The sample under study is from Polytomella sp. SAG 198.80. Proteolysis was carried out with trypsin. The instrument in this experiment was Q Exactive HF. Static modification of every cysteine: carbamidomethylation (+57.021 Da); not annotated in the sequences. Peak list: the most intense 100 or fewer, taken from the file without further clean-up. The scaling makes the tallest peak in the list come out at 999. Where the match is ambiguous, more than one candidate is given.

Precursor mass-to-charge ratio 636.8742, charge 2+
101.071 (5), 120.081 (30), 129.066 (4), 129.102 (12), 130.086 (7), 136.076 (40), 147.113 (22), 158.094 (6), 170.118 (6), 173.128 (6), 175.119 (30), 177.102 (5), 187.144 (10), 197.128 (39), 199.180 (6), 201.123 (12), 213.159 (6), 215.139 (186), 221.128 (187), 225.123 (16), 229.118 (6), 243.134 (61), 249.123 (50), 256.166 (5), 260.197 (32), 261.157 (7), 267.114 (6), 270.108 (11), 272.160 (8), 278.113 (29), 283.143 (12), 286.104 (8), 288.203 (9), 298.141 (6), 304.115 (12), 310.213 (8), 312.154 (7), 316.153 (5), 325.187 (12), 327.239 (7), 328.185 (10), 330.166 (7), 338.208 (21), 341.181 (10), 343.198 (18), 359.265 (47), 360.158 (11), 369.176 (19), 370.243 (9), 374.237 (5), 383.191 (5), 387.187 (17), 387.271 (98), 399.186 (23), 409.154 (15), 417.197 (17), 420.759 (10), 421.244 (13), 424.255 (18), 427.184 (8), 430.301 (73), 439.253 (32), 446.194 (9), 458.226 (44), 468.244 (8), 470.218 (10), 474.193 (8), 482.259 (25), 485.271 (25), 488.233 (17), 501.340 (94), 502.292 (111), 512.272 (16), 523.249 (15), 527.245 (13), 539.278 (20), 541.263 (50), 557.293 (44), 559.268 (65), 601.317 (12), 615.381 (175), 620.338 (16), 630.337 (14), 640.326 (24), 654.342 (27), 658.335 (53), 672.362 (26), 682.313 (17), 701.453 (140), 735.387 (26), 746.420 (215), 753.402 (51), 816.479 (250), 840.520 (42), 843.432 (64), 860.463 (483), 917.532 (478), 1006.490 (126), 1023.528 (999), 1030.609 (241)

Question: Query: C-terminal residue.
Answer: Lysine (K).

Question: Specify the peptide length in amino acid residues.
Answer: Length: 12 residues.

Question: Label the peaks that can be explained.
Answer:
129.10  y1-H2O+
130.09  y1-NH3+
147.11  y1+
215.14  a2+
225.12  b2-H2O+
243.13  b2+
256.17  internal-IAA
260.20  y2+
272.16  internal-SIA
286.10  internal-TDS-H2O
304.12  internal-TDS
312.15  internal-LTD-H2O
330.17  internal-LTD
338.21  b3-H2O+
343.20  internal-SIAA
359.27  y3+
387.19  internal-DSIA
417.20  internal-LTDS
430.30  y4+
439.25  b4-H2O+
501.34  y5+
701.45  y7+
816.48  y8+
917.53  y9+
1030.61  y10+

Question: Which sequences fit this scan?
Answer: EILTDSIAAVLK
Conf.: very high, 99%

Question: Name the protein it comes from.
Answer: Ribosomal protein (PPAR00522_LOCUS2490, A0A7S0ULK5, Polytomella parva), residues 7 to 18.